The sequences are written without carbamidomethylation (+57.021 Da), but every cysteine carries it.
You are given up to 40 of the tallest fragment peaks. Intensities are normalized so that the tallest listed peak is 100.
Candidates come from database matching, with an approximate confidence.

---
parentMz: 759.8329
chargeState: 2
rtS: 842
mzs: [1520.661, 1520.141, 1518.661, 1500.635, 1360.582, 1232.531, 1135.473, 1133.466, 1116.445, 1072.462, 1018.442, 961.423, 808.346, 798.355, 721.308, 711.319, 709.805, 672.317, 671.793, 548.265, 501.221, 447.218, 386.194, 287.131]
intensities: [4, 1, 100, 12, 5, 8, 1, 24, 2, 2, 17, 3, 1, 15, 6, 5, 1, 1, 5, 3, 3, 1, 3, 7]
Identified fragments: 447.218 y(4); 548.265 y(5); 711.319 y(6); 798.355 y(7); 961.423 y(8); 1018.442 y(9); 1133.466 y(10); 1232.531 y(11); 1360.582 y(12); 287.131 b(3); 386.194 b(4); 501.221 b(5); 721.308 b(7); 808.346 b(8); 1072.462 b(10); 1116.445 y(10)-NH3; 671.793 y(12)-H2O(2+); 1518.661 parent
Proposed sequence: TGQVDGYSYTDANK, probability 0.99
Elemental formula: C64H95N17O26 | Theoretical neutral mass: 1517.6634 Da | Share of listed intensity explained: 91% | Protein: Cytochrome c (PDIGIT_LOCUS12713, A0A9W4UR09) | Protein positions: 93-106 | Taxon: Periconia digitata | Residues whose order the peaks leave open: T1-G2, D11-K14

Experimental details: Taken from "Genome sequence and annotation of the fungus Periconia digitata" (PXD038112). The biological source of the sample is Periconia digitata. Sample details: strain: Y3 (CNCM I-4278); material: mycelium. The digesting enzyme was trypsin. Acquisition instrument: timsTOF Pro.